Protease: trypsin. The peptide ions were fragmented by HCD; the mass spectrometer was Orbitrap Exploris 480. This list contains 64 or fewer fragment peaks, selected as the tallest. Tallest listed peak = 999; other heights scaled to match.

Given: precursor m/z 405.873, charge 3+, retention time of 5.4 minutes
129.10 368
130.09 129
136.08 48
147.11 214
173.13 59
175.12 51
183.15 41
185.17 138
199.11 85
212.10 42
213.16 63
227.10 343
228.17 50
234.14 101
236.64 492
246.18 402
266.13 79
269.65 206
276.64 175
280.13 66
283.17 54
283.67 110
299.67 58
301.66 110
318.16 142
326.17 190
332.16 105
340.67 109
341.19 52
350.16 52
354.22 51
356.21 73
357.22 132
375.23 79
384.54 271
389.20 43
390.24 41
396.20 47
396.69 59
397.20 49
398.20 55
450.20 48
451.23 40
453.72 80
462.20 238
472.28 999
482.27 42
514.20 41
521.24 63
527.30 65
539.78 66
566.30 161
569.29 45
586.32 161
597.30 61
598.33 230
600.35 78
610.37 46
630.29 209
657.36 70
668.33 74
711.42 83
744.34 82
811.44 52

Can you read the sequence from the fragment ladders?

The precursor sits at m/z 405.873 with charge 3+, so the neutral mass is 1214.597 Da.

y series, read from the C-terminus, beginning at water plus a proton (19.018):
y1 147.11: +128.09 = K
y2 246.18: +99.07 = V
y3 375.23: +129.05 = E
y4 472.28: +97.05 = P
y5 586.32: +114.04 = N
y6 657.36: +71.04 = A
y8 811.44: +154.08 = a gap (could be G + P, in either order)
Step from the final y ion to the whole peptide (MH+): 404.16 = residues left unassigned

b ions read from the N-terminal end; the starting point is a proton (1.007):
b? 462.20: +461.19 = residues left unassigned
b? 630.29: +168.09 = a gap (could be A + P, in either order)
b? 744.34: +114.05 = N

b 462.20 plus y 811.44 differs from the neutral mass plus two protons by 57.03 = G
b 462.20 plus y 657.36 differs from the neutral mass plus two protons by 97.05 = P

These steps get as far as {404.16}GPANPEVK, leaving the gaps open.

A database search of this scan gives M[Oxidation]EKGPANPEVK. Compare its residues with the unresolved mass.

The gap of 404.16 is M[Oxidation]EK, calculated 404.173.
The peptide's calculated mass is 1214.597 Da.

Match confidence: high
Identified fragments: y1+ 147.11, y2+ 246.18, y3+ 375.23, y4+ 472.28, y4++ 236.64, y5+ 586.32, y6+ 657.36, y8+ 811.44, b4+ 462.20, b5++ 280.13, b6+ 630.29, b7+ 744.34, y1-H2O+ 129.10, y1-NH3+ 130.09, y2-H2O+ 228.17, y3-H2O+ 357.22, y5-NH3+ 569.29, b4-CH4SO+ 398.20, b6-CH4SO+ 566.30, prec-CH4SO+++ 384.54, internal-PE-CO 199.11, internal-NP 212.10, internal-PE 227.10, internal-PEV 326.17, internal-KGPA 354.22
Another precursor seems to contribute: VLAHVSGK [z=2] - b2+ 213.16, y4+ 390.24, y5+ 527.30, y6+ 598.33, y7+ 711.42